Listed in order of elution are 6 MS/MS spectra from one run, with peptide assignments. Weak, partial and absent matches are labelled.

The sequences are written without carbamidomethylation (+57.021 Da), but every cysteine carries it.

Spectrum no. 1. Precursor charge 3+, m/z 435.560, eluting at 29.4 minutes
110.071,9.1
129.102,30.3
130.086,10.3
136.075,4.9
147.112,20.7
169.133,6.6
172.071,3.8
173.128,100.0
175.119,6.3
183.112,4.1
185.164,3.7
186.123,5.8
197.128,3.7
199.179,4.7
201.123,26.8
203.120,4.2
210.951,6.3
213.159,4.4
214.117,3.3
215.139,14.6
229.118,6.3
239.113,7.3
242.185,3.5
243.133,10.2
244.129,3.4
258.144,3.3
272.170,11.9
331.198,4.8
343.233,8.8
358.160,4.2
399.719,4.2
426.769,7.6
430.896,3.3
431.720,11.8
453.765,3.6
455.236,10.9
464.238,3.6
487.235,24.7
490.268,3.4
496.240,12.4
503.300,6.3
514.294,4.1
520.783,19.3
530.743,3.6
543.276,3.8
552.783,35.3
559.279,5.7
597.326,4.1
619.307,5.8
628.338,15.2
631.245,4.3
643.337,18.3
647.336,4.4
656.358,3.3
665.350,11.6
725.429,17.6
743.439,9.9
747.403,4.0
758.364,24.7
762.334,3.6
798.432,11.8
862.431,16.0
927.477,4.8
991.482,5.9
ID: SLIEDKEM(ox)PVK
Estimated probability: 90%
Modifications: oxidation on M8
Theoretical neutral mass: 1303.6694 Da
Protein: Importin-8 (IPO8, O15397)
Observed mass: 1303.658 Da
Peaks accounted for:
110.071,9.1 = n/a
129.102,30.3 = y1-H2O
130.086,10.3 = y1-NH3
136.075,4.9 = n/a
147.112,20.7 = y1
169.133,6.6 = PV-CO internal
172.071,3.8 = n/a
173.128,100.0 = a2
175.119,6.3 = n/a
183.112,4.1 = b2-H2O
185.164,3.7 = n/a
186.123,5.8 = n/a
197.128,3.7 = PV internal
199.179,4.7 = n/a
201.123,26.8 = b2
203.120,4.2 = n/a
210.951,6.3 = n/a
213.159,4.4 = n/a
214.117,3.3 = n/a
215.139,14.6 = IE-CO internal
229.118,6.3 = n/a
239.113,7.3 = n/a
242.185,3.5 = n/a
243.133,10.2 = IE internal
244.129,3.4 = DK internal
258.144,3.3 = KE internal
272.170,11.9 = n/a
331.198,4.8 = n/a
343.233,8.8 = y3
358.160,4.2 = IED internal
399.719,4.2 = y7-CH4SO^2
426.769,7.6 = n/a
430.896,3.3 = n/a
431.720,11.8 = y7^2
453.765,3.6 = n/a
455.236,10.9 = n/a
464.238,3.6 = y8-CH4SO^2
487.235,24.7 = y8-H2O^2
490.268,3.4 = y4
496.240,12.4 = y8^2
503.300,6.3 = n/a
514.294,4.1 = n/a
520.783,19.3 = y9-CH4SO^2
530.743,3.6 = n/a
543.276,3.8 = n/a
552.783,35.3 = y9^2
559.279,5.7 = n/a
597.326,4.1 = n/a
619.307,5.8 = y5
628.338,15.2 = n/a
631.245,4.3 = n/a
643.337,18.3 = n/a
647.336,4.4 = n/a
656.358,3.3 = n/a
665.350,11.6 = n/a
725.429,17.6 = n/a
743.439,9.9 = n/a
747.403,4.0 = y6
758.364,24.7 = n/a
762.334,3.6 = n/a
798.432,11.8 = y7-CH4SO
862.431,16.0 = y7
927.477,4.8 = y8-CH4SO
991.482,5.9 = y8

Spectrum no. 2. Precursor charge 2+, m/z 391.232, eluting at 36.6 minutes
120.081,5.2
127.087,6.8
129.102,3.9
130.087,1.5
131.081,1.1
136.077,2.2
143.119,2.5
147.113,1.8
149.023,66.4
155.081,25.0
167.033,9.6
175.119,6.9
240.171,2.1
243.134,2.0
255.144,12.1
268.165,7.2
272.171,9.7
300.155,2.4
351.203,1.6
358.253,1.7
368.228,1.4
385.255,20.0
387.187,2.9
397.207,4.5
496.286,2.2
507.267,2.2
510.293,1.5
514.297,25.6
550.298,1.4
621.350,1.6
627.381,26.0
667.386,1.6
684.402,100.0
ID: PGLELPR
Estimated probability: 99%
Modifications: none
Theoretical neutral mass: 780.4494 Da
Protein: Zinc finger and SCAN domain-containing protein 5A (ZSCAN5A, Q9BUG6)
Observed mass: 780.449 Da
Peaks accounted for:
120.081,5.2 = n/a
127.087,6.8 = a2
129.102,3.9 = n/a
130.087,1.5 = n/a
131.081,1.1 = n/a
136.077,2.2 = n/a
143.119,2.5 = n/a
147.113,1.8 = n/a
149.023,66.4 = n/a
155.081,25.0 = b2
167.033,9.6 = n/a
175.119,6.9 = y1
240.171,2.1 = a3
243.134,2.0 = LE internal
255.144,12.1 = y2-NH3
268.165,7.2 = b3
272.171,9.7 = y2
300.155,2.4 = GLE internal
351.203,1.6 = n/a
358.253,1.7 = n/a
368.228,1.4 = y3-NH3
385.255,20.0 = y3
387.187,2.9 = n/a
397.207,4.5 = b4
496.286,2.2 = y4-H2O
507.267,2.2 = n/a
510.293,1.5 = b5
514.297,25.6 = y4
550.298,1.4 = n/a
621.350,1.6 = n/a
627.381,26.0 = y5
667.386,1.6 = n/a
684.402,100.0 = y6

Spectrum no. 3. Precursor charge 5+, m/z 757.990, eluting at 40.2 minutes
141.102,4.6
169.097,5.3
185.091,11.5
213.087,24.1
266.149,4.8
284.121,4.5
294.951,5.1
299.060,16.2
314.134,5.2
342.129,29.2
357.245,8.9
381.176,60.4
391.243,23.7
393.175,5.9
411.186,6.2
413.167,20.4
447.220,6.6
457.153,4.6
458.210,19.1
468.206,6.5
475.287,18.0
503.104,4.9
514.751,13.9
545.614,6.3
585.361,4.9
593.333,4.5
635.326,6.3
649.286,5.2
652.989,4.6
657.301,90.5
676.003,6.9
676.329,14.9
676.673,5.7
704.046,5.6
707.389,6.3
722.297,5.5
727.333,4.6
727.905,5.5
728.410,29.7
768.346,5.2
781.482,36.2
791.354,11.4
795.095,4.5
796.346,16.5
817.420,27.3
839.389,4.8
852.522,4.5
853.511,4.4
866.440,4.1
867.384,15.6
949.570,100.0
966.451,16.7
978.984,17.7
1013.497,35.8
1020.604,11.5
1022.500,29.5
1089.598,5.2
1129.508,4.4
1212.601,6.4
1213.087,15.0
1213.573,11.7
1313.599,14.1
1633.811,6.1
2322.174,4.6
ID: NAHGHAQAGALLQVHQPPESPPADPDEAPAPVVEPLK via the M+1 peak
Estimated probability: 90%
Modifications: none
Theoretical neutral mass: 3783.8969 Da
Protein: Obscurin-like protein 1 (OBSL1, O75147)
Observed mass: 3784.914 Da (M+1 peak)
Peaks accounted for:
141.102,4.6 = PA-CO internal
169.097,5.3 = PA internal
185.091,11.5 = SP internal
213.087,24.1 = DP internal
266.149,4.8 = PPA internal
284.121,4.5 = PAD internal
294.951,5.1 = n/a
299.060,16.2 = n/a
314.134,5.2 = PES internal
342.129,29.2 = PDE internal
357.245,8.9 = y3
381.176,60.4 = PPAD internal
391.243,23.7 = y7^2
393.175,5.9 = n/a
411.186,6.2 = PPES internal
413.167,20.4 = PDEA internal
447.220,6.6 = n/a
457.153,4.6 = DPDE internal
458.210,19.1 = b10^2
468.206,6.5 = n/a
475.287,18.0 = y9^2
503.104,4.9 = n/a
514.751,13.9 = b11^2
545.614,6.3 = n/a
585.361,4.9 = y5
593.333,4.5 = n/a
635.326,6.3 = b13^2
649.286,5.2 = n/a
652.989,4.6 = b19^3
657.301,90.5 = n/a
676.003,6.9 = n/a
676.329,14.9 = n/a
676.673,5.7 = n/a
704.046,5.6 = n/a
707.389,6.3 = n/a
722.297,5.5 = n/a
727.333,4.6 = n/a
727.905,5.5 = n/a
728.410,29.7 = n/a
768.346,5.2 = n/a
781.482,36.2 = y7
791.354,11.4 = n/a
795.095,4.5 = n/a
796.346,16.5 = n/a
817.420,27.3 = b16^2
839.389,4.8 = n/a
852.522,4.5 = y8
853.511,4.4 = n/a
866.440,4.1 = n/a
867.384,15.6 = n/a
949.570,100.0 = y9
966.451,16.7 = n/a
978.984,17.7 = b19^2
1013.497,35.8 = b20-H2O^2
1020.604,11.5 = y10
1022.500,29.5 = b20^2
1089.598,5.2 = n/a
1129.508,4.4 = n/a
1212.601,6.4 = b24^2
1213.087,15.0 = n/a
1213.573,11.7 = n/a
1313.599,14.1 = n/a
1633.811,6.1 = b16
2322.174,4.6 = n/a

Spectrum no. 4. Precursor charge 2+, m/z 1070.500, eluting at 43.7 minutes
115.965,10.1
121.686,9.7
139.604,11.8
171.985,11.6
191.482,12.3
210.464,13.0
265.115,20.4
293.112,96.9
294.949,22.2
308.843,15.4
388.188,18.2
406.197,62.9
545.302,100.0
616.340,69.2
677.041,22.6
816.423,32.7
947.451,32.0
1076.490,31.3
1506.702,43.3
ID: EYIVQDSDIEMAEAPSSVR via the M+1 peak
Estimated probability: 90%
Modifications: none
Theoretical neutral mass: 2137.9838 Da
Protein: Zinc finger and SCAN domain-containing protein 5A (ZSCAN5A, Q9BUG6)
Observed mass: 2138.985 Da (M+1 peak)
Peaks accounted for:
115.965,10.1 = n/a
121.686,9.7 = n/a
139.604,11.8 = n/a
171.985,11.6 = n/a
191.482,12.3 = n/a
210.464,13.0 = n/a
265.115,20.4 = a2
293.112,96.9 = b2
294.949,22.2 = n/a
308.843,15.4 = n/a
388.188,18.2 = b3-H2O
406.197,62.9 = b3
545.302,100.0 = y5
616.340,69.2 = y6
677.041,22.6 = n/a
816.423,32.7 = y8
947.451,32.0 = y9
1076.490,31.3 = y10
1506.702,43.3 = y14

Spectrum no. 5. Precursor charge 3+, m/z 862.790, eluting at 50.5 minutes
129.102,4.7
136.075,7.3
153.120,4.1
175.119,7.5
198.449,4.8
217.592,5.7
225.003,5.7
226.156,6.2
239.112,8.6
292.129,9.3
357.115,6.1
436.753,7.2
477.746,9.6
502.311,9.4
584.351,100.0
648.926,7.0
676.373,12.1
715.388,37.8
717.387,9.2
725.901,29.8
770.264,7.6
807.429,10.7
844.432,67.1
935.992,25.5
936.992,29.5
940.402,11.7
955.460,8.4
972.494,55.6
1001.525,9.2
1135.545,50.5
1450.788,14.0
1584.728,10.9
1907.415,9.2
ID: KPKPNPNLLFSDVYQEMPAQLR via the M+1 peak
Estimated probability: 90%
Modifications: none
Theoretical neutral mass: 2584.3472 Da
Protein: 2-oxoisovalerate dehydrogenase subunit alpha, mitochondrial (BCKDHA, P12694)
Observed mass: 2585.348 Da (M+1 peak)
Peaks accounted for:
129.102,4.7 = n/a
136.075,7.3 = immonium Y
153.120,4.1 = n/a
175.119,7.5 = y1
198.449,4.8 = n/a
217.592,5.7 = n/a
225.003,5.7 = n/a
226.156,6.2 = b2
239.112,8.6 = n/a
292.129,9.3 = YQ internal
357.115,6.1 = n/a
436.753,7.2 = b8-NH3^2
477.746,9.6 = y8-H2O^2
502.311,9.4 = n/a
584.351,100.0 = y5
648.926,7.0 = n/a
676.373,12.1 = b12^2
715.388,37.8 = y6
717.387,9.2 = b13-NH3^2
725.901,29.8 = b13^2
770.264,7.6 = n/a
807.429,10.7 = b14^2
844.432,67.1 = y7
935.992,25.5 = b16^2
936.992,29.5 = n/a
940.402,11.7 = n/a
955.460,8.4 = y8-NH3
972.494,55.6 = y8
1001.525,9.2 = b17^2
1135.545,50.5 = y9
1450.788,14.0 = b13
1584.728,10.9 = n/a
1907.415,9.2 = n/a

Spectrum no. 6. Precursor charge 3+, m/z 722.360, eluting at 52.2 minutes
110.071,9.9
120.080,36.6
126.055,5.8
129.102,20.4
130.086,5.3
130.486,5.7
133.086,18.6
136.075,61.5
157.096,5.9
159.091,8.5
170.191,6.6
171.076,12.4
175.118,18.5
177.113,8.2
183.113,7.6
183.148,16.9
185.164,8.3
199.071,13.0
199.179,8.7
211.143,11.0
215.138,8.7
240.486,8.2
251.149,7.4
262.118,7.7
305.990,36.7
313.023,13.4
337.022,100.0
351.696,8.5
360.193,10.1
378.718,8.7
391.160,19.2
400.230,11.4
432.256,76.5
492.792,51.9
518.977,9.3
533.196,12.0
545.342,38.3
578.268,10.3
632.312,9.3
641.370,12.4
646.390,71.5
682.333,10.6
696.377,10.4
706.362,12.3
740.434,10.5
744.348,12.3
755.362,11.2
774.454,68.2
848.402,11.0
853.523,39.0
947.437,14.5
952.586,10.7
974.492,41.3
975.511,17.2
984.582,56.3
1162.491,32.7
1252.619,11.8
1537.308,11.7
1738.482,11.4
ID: ESGYNMIHFTPLQTLGLSR via the M+1 peak
Estimated probability: 80%
Competing matches: ESGYN(deam)MIHFTPLQTLGLSR (10%)
The extra dalton could be deamidation or an isotope peak.
Protein: Glycogen debranching enzyme (AGL, P35573)
Observed mass: 2164.058 Da (M+1 peak)
Peaks accounted for under the best match:
110.071,9.9 = immonium H
120.080,36.6 = immonium F
126.055,5.8 = n/a
129.102,20.4 = n/a
130.086,5.3 = n/a
130.486,5.7 = n/a
133.086,18.6 = n/a
136.075,61.5 = immonium Y
157.096,5.9 = n/a
159.091,8.5 = n/a
170.191,6.6 = n/a
171.076,12.4 = n/a
175.118,18.5 = y1
177.113,8.2 = n/a
183.113,7.6 = n/a
183.148,16.9 = PL-CO internal
185.164,8.3 = n/a
199.071,13.0 = b2-H2O
199.179,8.7 = n/a
211.143,11.0 = PL internal
215.138,8.7 = TL internal
240.486,8.2 = n/a
251.149,7.4 = IH internal
262.118,7.7 = n/a
305.990,36.7 = n/a
313.023,13.4 = n/a
337.022,100.0 = n/a
351.696,8.5 = n/a
360.193,10.1 = n/a
378.718,8.7 = y7-H2O^2
391.160,19.2 = n/a
400.230,11.4 = n/a
432.256,76.5 = y4
492.792,51.9 = y9^2
518.977,9.3 = n/a
533.196,12.0 = b5-H2O
545.342,38.3 = y5
578.268,10.3 = n/a
632.312,9.3 = n/a
641.370,12.4 = n/a
646.390,71.5 = y6
682.333,10.6 = n/a
696.377,10.4 = n/a
706.362,12.3 = n/a
740.434,10.5 = n/a
744.348,12.3 = n/a
755.362,11.2 = n/a
774.454,68.2 = y7
848.402,11.0 = n/a
853.523,39.0 = n/a
947.437,14.5 = n/a
952.586,10.7 = n/a
974.492,41.3 = y17^2
975.511,17.2 = n/a
984.582,56.3 = y9
1162.491,32.7 = b10-H2O
1252.619,11.8 = n/a
1537.308,11.7 = n/a
1738.482,11.4 = n/a

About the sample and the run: Biological source: Homo sapiens. The protein sample was treated with trypsin for digestion. The technique used to fragment the peptides was HCD.